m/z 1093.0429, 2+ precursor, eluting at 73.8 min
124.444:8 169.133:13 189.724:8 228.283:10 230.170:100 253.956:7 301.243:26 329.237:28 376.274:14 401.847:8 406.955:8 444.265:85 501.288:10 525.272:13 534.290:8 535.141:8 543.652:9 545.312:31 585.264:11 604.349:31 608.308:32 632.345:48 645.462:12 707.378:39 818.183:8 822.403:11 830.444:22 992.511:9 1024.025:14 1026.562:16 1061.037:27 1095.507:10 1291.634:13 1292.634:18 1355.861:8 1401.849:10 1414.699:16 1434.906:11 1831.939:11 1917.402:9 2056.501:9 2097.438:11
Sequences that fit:
* [+229.1629]-VDTSPTPVSWDVM[+15.9949]C[+45.9877]K[+229.1629]: 99%
PTMs: a TMT 6/10/11-plex tag on the N-terminus, oxidation on M13, methylthio (MMTS) blocking on C14 and a TMT 6/10/11-plex tag on K15 | Source protein: NADH:ubiquinone oxidoreductase subunit B8 (NDUFB8, A0A5F9DBP3) | Position in protein: 117-131 | Taxon: Oryctolagus cuniculus | Measured neutral mass: 2184.071 Da
Annotation:
* 376.274 = y1 +K[+229.1629]
* 525.272 = y2 +C[+45.9877]
* 329.237 = b1 +[+229.1629]-V
* 444.265 = b2 +D
* 545.312 = b3 +T
* 632.345 = b4 +S
* 830.444 = b6 +PT
* 1026.562 = b8 +PV
* 1414.699 = b11 +SWD
* 608.308 = y3-64
* 707.378 = y4-64
* 822.403 = y5-64
* 1095.507 = y7-64
* 1291.634 = y9-64
* 301.243 = a1
* 604.349 = a4
* 1061.037 = precursor-64^2
* 585.264 = internal-PVSWD
* 230.170 = whole tag
* 1292.634 = y9-64 iso1

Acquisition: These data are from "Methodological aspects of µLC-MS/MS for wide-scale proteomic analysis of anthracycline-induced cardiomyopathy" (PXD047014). Sampled organism(s): Oryctolagus cuniculus. Conditions of this sample: strain: New Zealand White; material: left ventricular myocardium; tmt channels: daunorubicin-treated and saline control, 3 animals each. Proteins were subjected to digestion with trypsin. The spectra come from Q Exactive, and fragmentation was by HCD.